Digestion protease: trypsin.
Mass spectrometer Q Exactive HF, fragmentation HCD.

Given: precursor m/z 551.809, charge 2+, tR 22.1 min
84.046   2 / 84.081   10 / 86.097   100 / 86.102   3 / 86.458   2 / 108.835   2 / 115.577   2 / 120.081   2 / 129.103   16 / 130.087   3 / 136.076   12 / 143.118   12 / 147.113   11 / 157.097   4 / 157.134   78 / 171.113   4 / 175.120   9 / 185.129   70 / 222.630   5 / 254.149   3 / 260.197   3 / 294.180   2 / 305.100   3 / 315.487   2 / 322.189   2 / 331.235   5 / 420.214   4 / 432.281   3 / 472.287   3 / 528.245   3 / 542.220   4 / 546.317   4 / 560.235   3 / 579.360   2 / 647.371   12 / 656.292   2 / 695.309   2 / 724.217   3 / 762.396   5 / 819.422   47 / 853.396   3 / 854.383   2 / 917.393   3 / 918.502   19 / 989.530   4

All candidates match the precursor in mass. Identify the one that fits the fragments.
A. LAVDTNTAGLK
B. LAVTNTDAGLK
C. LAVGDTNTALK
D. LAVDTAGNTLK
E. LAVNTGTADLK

Select C (LAVGDTNTALK). How many b and y ions does each candidate match? 6 for A, 6 for B, 11 for C, 6 for D and 6 for E.

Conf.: firm, 99%
Assignments: [(147.113, "y1"), (260.197, "y2"), (331.235, "y3"), (432.281, "y4"), (546.317, "y5"), (647.371, "y6"), (762.396, "y7"), (819.422, "y8"), (918.502, "y9"), (989.530, "y10"), (185.129, "b2"), (129.103, "y1-18"), (130.087, "y1-17"), (157.134, "a2"), (143.118, "internal AV-28"), (157.097, "internal VG"), (171.113, "internal AV"), (84.081, "imm(K-17)"), (86.097, "imm(L/I)")]